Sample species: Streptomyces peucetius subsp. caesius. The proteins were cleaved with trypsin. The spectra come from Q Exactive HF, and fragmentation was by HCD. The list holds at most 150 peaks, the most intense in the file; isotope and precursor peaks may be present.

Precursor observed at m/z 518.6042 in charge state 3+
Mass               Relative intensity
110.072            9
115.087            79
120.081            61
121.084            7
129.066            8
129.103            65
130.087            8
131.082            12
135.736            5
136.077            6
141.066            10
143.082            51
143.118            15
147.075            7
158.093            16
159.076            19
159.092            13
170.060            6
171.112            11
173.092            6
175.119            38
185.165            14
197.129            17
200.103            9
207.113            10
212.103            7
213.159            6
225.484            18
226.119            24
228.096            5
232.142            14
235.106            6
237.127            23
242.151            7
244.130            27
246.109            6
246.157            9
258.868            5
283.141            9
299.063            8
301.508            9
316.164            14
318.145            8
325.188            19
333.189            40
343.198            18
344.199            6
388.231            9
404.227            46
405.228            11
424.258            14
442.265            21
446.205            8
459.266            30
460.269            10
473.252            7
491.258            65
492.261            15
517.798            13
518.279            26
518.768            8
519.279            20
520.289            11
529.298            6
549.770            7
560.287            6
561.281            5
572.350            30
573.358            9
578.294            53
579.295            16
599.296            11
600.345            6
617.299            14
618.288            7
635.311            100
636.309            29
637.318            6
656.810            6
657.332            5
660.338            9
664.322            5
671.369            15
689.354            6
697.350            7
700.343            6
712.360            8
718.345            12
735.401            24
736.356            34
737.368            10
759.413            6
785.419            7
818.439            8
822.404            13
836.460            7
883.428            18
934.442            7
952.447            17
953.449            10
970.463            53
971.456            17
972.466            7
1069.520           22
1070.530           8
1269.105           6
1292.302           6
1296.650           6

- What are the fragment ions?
  175.119 (y1+); 232.142 (y2+); 333.189 (y3+); 404.227 (y4+); 491.258 (y5+); 578.294 (y6+); 635.311 (y7+); 736.356 (y8+); 883.428 (y9+); 970.463 (y10+); 1069.520 (y11+); 143.082 (b2+); 242.151 (b3+); 671.369 (b7+); 818.439 (b8+); 158.093 (y1-NH3+); 316.164 (y3-NH3+); 473.252 (y5-H2O+); 237.127 (y5-H2O++); 560.287 (y6-H2O+); 617.299 (y7-H2O+); 618.288 (y7-NH3+); 718.345 (y8-H2O+); 952.447 (y10-H2O+); 697.350 (y14-H2O++); 115.087 (a2+); 131.082 (int TG-CO); 141.066 (int TG-H2O); 143.118 (int AV-CO); 159.076 (int TG); 171.112 (int AV); 173.092 (int AT); 207.113 (int SF-CO); 235.106 (int SF); 244.130 (int DK); 246.109 (int TGS); 343.198 (int VDK); 442.265 (int VDKV); 120.081 (immonium F); 121.084 (immonium F iso1); 344.199 (int VDK iso1); 405.228 (y4+ iso1); 492.261 (y5+ iso1); 579.295 (y6+ iso1); 636.309 (y7+ iso1); 637.318 (y7+ iso2); 953.449 (y10-H2O+ iso1); 1070.530 (y11+ iso1)

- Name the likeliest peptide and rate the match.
  #1 AAVDKVSFTGSSATGR, near certain
Probably co-isolated: AGATYIAAAAR/2 at m/z 518.28, with 129.066 (b2+); 200.103 (b3+); 246.157 (y2+); 388.231 (y4+); 459.266 (y5+); 572.350 (y6+); 836.460 (y8+)